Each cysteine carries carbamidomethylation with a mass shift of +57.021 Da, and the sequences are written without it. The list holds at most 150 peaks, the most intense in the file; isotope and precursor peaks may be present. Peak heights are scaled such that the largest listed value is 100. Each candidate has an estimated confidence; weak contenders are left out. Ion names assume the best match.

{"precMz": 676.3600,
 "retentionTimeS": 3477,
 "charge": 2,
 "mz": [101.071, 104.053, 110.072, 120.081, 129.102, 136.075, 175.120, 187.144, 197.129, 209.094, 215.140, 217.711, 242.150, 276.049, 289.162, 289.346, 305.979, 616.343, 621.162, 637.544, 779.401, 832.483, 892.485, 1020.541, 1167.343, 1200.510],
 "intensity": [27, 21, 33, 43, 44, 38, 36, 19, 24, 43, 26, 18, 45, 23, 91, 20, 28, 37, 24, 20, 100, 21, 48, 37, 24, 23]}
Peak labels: 175.120 -> y1, 289.162 -> y2, 616.343 -> y5, 779.401 -> y6, 892.485 -> y7, 1020.541 -> y8, 242.150 -> internal-LQ, 101.071 -> imm(Q), 104.053 -> imm(M), 136.075 -> imm(Y)
Proposed sequence: MSLQLYLVDNR (prob. 0.90)
Modified residues: none
Share of listed intensity explained: 52%
Bond coverage: 6 of 10
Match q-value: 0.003
Organism: Homo sapiens
Measured neutral mass: 1350.705 Da

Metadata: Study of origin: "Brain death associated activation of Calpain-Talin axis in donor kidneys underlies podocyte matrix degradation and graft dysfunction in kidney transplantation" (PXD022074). In terms of species, the sample is from Homo sapiens. Conditions of this sample: run type: fraction series; material: kidney cortex biopsy, pooled; fraction: gel slice 12. The digestion used trypsin. Note that the instrument was Q Exactive HF.